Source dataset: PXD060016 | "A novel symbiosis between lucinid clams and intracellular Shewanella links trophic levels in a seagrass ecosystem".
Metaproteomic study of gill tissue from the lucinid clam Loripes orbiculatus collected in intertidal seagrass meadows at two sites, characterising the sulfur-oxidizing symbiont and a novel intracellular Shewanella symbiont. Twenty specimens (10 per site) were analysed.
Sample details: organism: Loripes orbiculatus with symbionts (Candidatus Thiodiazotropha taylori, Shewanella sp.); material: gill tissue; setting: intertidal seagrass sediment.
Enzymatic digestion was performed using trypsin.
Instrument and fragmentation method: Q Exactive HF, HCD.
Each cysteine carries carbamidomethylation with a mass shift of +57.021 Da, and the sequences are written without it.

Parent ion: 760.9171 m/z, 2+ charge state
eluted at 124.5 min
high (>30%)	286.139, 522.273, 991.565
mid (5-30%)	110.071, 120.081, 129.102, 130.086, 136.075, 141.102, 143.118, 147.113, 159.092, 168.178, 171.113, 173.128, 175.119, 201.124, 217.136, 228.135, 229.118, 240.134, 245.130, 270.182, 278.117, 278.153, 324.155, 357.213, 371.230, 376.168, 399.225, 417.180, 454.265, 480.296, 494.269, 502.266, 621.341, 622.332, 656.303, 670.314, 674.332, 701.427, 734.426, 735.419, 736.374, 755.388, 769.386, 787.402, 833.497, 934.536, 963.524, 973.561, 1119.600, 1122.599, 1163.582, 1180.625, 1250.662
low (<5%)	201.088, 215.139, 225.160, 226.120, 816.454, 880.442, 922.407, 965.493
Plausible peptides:
* IGDLMGTVIVPFMK: almost certain, 99%
Elemental formula: C70H117N15O18S2 | Calculated monoisotopic mass: 1519.8142 Da | Error: +3.6 ppm | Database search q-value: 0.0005 | Protein match: Dissimilatory-type sulfite reductase subunit alpha (dsrA, A0A9E4T8D3) | Protein positions: 242-255 | Neutral mass: 1519.820 Da
Fragment ions: 147.113 is y1, 278.153 is y2, 522.273 is y4, 621.341 is y5, 734.426 is y6, 833.497 is y7, 934.536 is y8, 991.565 is y9, 1122.599 is y10, 171.113 is b2, 286.139 is b3, 399.225 is b4, 787.402 is b8, 129.102 is y1-H2O, 130.086 is y1-NH3, 973.561 is y9-H2O, 670.314 is b7-H2O, 769.386 is b8-H2O, 143.118 is a2, 371.230 is a4, 173.128 is int. TV-CO, 201.124 is int. TV, 217.136 is int. LM-CO, 229.118 is int. DL, 245.130 is int. LM, 376.168 is int. PFM, 417.180 is int. GDLM, 120.081 is imm. F